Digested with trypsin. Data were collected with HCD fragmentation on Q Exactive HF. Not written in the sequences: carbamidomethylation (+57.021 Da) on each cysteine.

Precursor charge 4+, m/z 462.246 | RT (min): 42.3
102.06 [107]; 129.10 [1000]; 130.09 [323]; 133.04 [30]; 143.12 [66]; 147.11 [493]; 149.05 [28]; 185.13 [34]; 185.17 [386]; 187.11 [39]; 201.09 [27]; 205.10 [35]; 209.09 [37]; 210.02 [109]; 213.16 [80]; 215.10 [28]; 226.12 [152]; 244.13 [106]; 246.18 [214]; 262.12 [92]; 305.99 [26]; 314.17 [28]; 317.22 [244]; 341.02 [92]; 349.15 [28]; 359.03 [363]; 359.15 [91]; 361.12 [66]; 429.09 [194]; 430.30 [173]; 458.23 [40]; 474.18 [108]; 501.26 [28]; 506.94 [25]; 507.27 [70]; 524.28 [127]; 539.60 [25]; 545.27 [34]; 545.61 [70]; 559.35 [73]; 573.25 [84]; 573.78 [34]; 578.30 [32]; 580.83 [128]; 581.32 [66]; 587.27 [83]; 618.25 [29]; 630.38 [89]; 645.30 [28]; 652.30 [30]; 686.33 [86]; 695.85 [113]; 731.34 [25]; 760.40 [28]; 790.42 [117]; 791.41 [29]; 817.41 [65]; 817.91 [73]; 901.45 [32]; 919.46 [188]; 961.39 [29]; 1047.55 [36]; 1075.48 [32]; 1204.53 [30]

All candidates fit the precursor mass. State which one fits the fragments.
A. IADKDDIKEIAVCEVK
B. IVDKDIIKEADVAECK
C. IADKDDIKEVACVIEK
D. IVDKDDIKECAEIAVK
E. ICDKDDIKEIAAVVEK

Choice D (IVDKDDIKECAEIAVK).

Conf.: 99%
Matched peaks: immonium E at 102.06, y1-H2O+ at 129.10, y1-NH3+ at 130.09, immonium C(cam) at 133.04, y1+ at 147.11, int. IA at 185.13, a2+ at 185.17, int. VD-CO at 187.11, int. AE at 201.09, b2+ at 213.16, int. VD at 215.10, int. DK at 244.13, y2+ at 246.18, int. AEI at 314.17, y3+ at 317.22, int. DKD at 359.15, int. ECA at 361.12, y4+ at 430.30, int. VDKD at 458.23, int. DKDD at 474.18, y13+++ at 506.94, y9++ at 524.28, y14+++ at 545.27, y5+ at 559.35, y15+++ at 578.30, y10++ at 580.83, y6+ at 630.38, b6+ at 686.33, y12++ at 695.85, y7+ at 790.42, y14++ at 817.41, y14++ isotope at 817.91, y8-H2O+ at 901.45, y8+ at 919.46, y9+ at 1047.55